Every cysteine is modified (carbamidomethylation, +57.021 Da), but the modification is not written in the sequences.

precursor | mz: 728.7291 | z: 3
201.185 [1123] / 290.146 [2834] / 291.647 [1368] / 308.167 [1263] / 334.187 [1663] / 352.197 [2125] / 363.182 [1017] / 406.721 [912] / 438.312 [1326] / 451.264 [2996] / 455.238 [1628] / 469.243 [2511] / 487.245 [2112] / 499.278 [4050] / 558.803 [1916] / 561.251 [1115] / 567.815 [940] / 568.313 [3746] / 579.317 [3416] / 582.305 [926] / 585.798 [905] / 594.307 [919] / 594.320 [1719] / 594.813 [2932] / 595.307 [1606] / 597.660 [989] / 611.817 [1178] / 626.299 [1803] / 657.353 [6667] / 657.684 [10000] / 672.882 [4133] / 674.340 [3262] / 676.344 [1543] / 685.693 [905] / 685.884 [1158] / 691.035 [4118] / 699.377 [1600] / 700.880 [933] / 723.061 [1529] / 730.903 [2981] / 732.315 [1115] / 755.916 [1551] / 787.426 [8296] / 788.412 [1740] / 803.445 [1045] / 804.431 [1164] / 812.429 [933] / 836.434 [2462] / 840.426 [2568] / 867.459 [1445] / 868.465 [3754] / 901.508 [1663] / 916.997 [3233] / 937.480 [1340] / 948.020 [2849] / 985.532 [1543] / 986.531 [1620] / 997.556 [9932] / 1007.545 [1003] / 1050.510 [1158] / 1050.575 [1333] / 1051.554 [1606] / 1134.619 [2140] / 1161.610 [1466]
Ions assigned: 290.15 -> y2 +DR, 561.25 -> y5 +VGD, 674.34 -> y6 +I, 787.43 -> y7 +I, 997.56 -> y9 +PI, 499.28 -> y9^2+, 1134.62 -> y10 +H, 567.82 -> y10^2+, 672.88 -> y12^2+ +PI, 803.45 -> y14^2+ +FN, 867.46 -> y15^2+ +Q, 917.00 -> y16^2+ +V, 985.53 -> y17^2+ +H, 657.35 -> y17^3+, 691.04 -> y18^3+ +T, 352.20 -> b3 +ITH, 451.26 -> b4 +V, 579.32 -> b5 +Q, 840.43 -> b7 +FN, 937.48 -> b8 +P, 469.24 -> b8^2+, 1050.58 -> b9 +I, 594.32 -> b10^2+ +H, 699.38 -> b12^2+ +PI, 755.92 -> b13^2+ +I, 948.02 -> b17^2+, 558.80 -> y10-18^2+, 334.19 -> b3-18, 585.80 -> b10-17^2+, 812.43 -> a7, 723.06 -> precursor-17^3+, 657.68 -> y17^3+ iso1
Possible identities:
* ITHVQFNPIHPIIIVGDDR | moderate, 65%
* LTHVQFNPIHPIIIVGDDR | very low, 30%
Precursor neutral mass: 2183.165 Da

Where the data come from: Digestion was done with trypsin. Spectra from timsTOF Pro.